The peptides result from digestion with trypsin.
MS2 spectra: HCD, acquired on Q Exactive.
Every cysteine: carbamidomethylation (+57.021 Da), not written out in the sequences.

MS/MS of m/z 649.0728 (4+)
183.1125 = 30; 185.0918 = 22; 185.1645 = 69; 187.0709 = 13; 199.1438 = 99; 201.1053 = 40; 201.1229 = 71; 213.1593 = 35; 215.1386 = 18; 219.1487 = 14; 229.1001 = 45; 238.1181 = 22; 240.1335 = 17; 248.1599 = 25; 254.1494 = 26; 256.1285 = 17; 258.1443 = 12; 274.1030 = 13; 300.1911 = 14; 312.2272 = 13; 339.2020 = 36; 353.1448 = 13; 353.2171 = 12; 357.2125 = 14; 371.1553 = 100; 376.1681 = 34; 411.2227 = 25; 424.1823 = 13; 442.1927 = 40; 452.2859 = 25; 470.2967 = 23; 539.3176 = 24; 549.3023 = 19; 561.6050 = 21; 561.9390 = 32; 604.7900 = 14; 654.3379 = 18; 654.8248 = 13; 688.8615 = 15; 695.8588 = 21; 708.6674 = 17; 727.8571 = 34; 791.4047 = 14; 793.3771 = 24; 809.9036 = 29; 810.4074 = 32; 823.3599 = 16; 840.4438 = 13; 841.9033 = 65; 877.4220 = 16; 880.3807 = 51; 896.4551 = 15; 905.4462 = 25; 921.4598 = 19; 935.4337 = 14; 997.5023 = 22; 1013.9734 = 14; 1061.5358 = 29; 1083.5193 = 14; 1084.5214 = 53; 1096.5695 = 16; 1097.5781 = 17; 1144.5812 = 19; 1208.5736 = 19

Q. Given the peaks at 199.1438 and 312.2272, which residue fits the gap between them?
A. Gap of 113.0834 observed, consistent with residue mass 113.0841 for leucine or isoleucine (L/I).

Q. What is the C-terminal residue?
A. Lysine [K].

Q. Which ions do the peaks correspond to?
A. 248.1599 is y2; 411.2227 is y3; 539.3176 is y4; 654.3379 is y5; 791.4047 is y6; 905.4462 is y7; 1061.5358 is y9; 1208.5736 is y10; 604.7900 is y10 2+; 727.8571 is y12 2+; 793.3771 is y13 2+; 841.9033 is y14 2+; 561.6050 is y14 3+; 877.4220 is y15 2+; 1013.9734 is y18 2+; 708.6674 is y19 3+; 199.1438 is b2; 312.2272 is b3; 470.2967 is b5; 840.4438 is b9; 695.8588 is y12-CH4SO 2+; 809.9036 is y14-CH4SO 2+; 452.2859 is b5-H2O; 1083.5193 is b21-NH3 2+; 238.1181 is int(SAP-H2O); 256.1285 is int(SAP); 274.1030 is int(SAD); 300.1911 is int(VIS); 371.1553 is int(PSAD); 376.1681 is int(PMF); 442.1927 is int(PSADA); 561.9390 is y14 3+ 13C; 810.4074 is y14-CH4SO 2+ 13C

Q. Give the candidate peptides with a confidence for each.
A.
#1 VVISAPSADAPMFVM[Oxidation]GVNHDKYTK (0.99)

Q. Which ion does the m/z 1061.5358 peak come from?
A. The peak at m/z 1061.5358 belongs to y9, i.e. the last 9 residues (GVNHDKYTK), charge 1+.

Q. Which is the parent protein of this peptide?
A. Glyceraldehyde-3-phosphate dehydrogenase (Cthe_0137, A3DBP9, Acetivibrio thermocellus), residues 118 to 141.